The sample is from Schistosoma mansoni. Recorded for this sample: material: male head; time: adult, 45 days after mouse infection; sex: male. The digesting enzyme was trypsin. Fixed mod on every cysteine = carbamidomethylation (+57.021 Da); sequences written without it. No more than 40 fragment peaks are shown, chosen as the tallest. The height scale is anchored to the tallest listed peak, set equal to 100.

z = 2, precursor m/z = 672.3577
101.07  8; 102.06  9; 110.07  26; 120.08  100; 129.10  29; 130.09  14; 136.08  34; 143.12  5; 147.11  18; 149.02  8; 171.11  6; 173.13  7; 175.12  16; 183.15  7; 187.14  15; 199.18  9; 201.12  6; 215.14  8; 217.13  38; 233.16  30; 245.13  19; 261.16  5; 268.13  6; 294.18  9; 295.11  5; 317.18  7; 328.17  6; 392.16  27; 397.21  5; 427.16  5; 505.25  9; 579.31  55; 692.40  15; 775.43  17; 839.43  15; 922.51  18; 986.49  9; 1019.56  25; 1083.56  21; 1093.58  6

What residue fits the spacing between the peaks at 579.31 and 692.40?
The gap equals 113.09 and corresponds to leucine or isoleucine (L/I), which has a residue mass of 113.08.

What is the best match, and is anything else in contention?
- LFPFM(ox)LPSTFK | secure

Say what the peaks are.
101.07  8 ?; 102.06  9 ?; 110.07  26 ?; 120.08  100 F immonium; 129.10  29 y1-H2O; 130.09  14 y1-NH3; 136.08  34 ?; 143.12  5 ?; 147.11  18 y1; 149.02  8 ?; 171.11  6 ?; 173.13  7 ?; 175.12  16 ?; 183.15  7 ?; 187.14  15 ?; 199.18  9 ?; 201.12  6 ?; 215.14  8 ?; 217.13  38 int(FP-CO); 233.16  30 a2; 245.13  19 int(FP); 261.16  5 b2; 268.13  6 ?; 294.18  9 y2; 295.11  5 int(FM(ox)); 317.18  7 ?; 328.17  6 ?; 392.16  27 int(PFM(ox)); 397.21  5 ?; 427.16  5 ?; 505.25  9 int(PFM(ox)L); 579.31  55 y5; 692.40  15 y6; 775.43  17 y7-CH4SO; 839.43  15 y7; 922.51  18 y8-CH4SO; 986.49  9 y8; 1019.56  25 y9-CH4SO; 1083.56  21 y9; 1093.58  6 ?

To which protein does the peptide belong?
Mitochondrial proton/calcium exchanger protein (A0A5K4F3M2), residues 207 to 217.